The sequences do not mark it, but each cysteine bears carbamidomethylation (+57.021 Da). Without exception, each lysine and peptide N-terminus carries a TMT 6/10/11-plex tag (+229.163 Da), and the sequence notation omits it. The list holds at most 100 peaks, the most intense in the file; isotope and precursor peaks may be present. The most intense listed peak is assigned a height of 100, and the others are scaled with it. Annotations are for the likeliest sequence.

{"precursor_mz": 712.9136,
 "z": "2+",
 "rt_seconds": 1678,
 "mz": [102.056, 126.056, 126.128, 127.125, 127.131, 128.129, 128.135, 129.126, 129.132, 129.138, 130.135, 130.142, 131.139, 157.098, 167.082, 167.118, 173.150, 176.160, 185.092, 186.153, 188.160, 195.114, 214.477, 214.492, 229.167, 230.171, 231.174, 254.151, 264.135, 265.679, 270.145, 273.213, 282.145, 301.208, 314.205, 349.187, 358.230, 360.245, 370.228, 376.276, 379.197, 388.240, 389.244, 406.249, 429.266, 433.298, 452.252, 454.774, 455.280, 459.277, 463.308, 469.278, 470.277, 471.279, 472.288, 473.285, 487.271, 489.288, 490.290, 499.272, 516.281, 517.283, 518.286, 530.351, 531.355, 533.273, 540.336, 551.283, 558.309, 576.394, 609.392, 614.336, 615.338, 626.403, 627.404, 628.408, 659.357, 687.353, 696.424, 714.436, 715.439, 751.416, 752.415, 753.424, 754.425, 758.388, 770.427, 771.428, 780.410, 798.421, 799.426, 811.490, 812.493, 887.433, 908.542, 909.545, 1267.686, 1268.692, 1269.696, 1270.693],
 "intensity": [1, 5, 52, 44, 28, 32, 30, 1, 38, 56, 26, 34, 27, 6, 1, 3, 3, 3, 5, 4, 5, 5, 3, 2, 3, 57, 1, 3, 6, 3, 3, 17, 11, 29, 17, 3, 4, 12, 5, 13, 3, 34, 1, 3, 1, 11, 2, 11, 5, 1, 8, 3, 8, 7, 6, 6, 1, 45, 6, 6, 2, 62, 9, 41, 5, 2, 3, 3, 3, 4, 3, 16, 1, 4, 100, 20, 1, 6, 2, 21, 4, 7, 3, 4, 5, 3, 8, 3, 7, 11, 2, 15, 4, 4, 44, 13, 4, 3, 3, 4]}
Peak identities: y1 = 376.28 | y2 = 433.30 | y3 = 530.35 | y4 = 627.40 | y6 = 811.49 | y6^2 = 406.25 | y7 = 908.54 | y7^2 = 454.77 | b1 = 301.21 | b2 = 388.24 | b3 = 517.28 | b4 = 614.34 | b6 = 798.42 | y4-H2O = 609.39 | y5-H2O = 696.42 | b2-H2O = 370.23 | b3-H2O = 499.27 | b6-H2O = 780.41 | a1 = 273.21 | a2 = 360.25 | a3 = 489.29 | a6 = 770.43 | PS-CO internal = 157.10 | PS-H2O internal = 167.08 | PP-CO internal = 167.12 | PS internal = 185.09 | PP internal = 195.11 | PPS-H2O internal = 264.14 | PPS internal = 282.15 | PPSP internal = 379.20 | PPSPPG internal = 533.27 | immonium E = 102.06 | whole tag = 230.17 | reporter ion = 126.13 | reporter ion = 127.13 | reporter ion = 127.13 | reporter ion = 128.13 | reporter ion = 128.14 | reporter ion = 129.13 | reporter ion = 129.13 | reporter ion = 129.14 | reporter ion = 130.14 | reporter ion = 130.14 | reporter ion = 131.14 | whole tag isotope = 231.17 | b2 isotope = 389.24 | y7^2 isotope = 455.28 | a3 isotope = 490.29 | b3 isotope = 518.29 | y3 isotope = 531.36 | b4 isotope = 615.34 | y4 isotope = 628.41 | a6 isotope = 771.43 | b6 isotope = 799.43 | y6 isotope = 812.49 | y7 isotope = 909.55
Rank 1: ASEPPSPPGK [very high]
Mods: only the fixed ones
Formula: C58[13C]8H107N13[15N]2O19
Calculated monoisotopic mass: 1423.8077 Da
Mass error: +3.5 ppm
Cleavages seen: 8 of 9
From protein: Titin (Ttn, A2ASS6)
Position in protein: 25998-26007
Observed mass: 1423.813 Da
Stretches of unproven order: P5-S6

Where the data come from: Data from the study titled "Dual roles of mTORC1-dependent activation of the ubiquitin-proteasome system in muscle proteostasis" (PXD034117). Biological source: Mus musculus. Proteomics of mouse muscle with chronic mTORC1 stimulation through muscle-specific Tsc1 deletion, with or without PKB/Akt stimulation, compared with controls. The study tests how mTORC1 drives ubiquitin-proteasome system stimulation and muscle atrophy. Sample details: material: skeletal muscle. Proteins were subjected to digestion with trypsin. MS used: Q Exactive HF.